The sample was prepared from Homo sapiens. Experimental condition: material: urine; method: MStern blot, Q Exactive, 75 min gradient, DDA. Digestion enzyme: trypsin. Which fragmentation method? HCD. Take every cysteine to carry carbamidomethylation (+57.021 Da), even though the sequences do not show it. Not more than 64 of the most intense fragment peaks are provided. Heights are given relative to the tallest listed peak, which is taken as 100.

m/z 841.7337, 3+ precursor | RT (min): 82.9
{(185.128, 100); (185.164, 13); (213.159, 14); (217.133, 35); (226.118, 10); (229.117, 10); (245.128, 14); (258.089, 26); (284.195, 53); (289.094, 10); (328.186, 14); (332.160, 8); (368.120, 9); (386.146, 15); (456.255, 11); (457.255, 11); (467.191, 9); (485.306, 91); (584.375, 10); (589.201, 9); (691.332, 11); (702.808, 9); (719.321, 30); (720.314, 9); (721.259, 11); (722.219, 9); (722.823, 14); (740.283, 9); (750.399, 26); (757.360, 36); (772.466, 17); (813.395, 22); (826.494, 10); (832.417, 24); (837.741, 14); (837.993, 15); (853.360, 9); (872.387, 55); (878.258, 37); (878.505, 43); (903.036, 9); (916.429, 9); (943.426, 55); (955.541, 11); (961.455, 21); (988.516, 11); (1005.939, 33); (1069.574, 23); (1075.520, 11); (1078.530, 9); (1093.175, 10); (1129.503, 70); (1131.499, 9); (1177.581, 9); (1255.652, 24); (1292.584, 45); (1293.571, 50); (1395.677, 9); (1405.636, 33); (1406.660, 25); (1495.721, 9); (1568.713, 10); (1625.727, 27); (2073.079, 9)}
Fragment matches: y4 (456.255), y6 +WD (757.360), y7 +D (872.387), y8 +A (943.426), y9 +W (1129.503), y11 +LY (1405.636), y12 +Y (1568.713), y13 +G (1625.727), y16^2+ +PCQ (1005.939), b2 +AI (185.128), b3 +V (284.195), int. VLD (328.186), int. PCQ (386.146)
Shortlist:
  AIVLDPCQGYLYWADWDTHAK picked at isotope +1 (prob. 90%)
Mods: only the fixed ones | Matched intensity: 36% | Source protein: Low-density lipoprotein receptor-related protein 2 (LRP2, P98164) | Species: Homo sapiens | Order not shown by the fragments: A1-I2, L4-D5, P6-Q8, L11-Y12, W16-D17, T18-K21